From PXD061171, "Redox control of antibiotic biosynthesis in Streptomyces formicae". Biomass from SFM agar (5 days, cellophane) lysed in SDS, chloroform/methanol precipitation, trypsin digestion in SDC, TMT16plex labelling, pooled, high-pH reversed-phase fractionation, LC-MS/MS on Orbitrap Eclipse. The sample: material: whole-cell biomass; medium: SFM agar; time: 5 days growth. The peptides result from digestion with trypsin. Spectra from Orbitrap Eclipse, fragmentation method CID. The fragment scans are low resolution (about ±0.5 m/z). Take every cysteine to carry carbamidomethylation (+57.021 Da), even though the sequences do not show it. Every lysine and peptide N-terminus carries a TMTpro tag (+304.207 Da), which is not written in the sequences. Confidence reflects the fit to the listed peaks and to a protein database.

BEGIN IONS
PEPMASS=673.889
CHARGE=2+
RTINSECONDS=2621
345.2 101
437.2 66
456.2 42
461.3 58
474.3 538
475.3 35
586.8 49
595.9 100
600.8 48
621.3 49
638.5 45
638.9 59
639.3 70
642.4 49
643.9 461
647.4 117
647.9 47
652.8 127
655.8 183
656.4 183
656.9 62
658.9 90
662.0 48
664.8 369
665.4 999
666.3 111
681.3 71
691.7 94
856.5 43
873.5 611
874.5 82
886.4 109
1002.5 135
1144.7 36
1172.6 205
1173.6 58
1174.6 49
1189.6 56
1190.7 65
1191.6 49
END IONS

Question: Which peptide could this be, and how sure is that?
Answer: RLSPDEVAR
Est. probability: 95%

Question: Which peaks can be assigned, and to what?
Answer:
mz,ion
345.2,y3
474.3,y4
886.4,y8
461.3,b1
873.5,b5
437.2,b5++
1002.5,b6
1172.6,b8
586.8,b8++
456.2,y4-H2O
856.5,b5-NH3
1144.7,a8
664.8,precursor-H2O++
475.3,y4 iso1
874.5,b5 iso1
1173.6,b8 iso1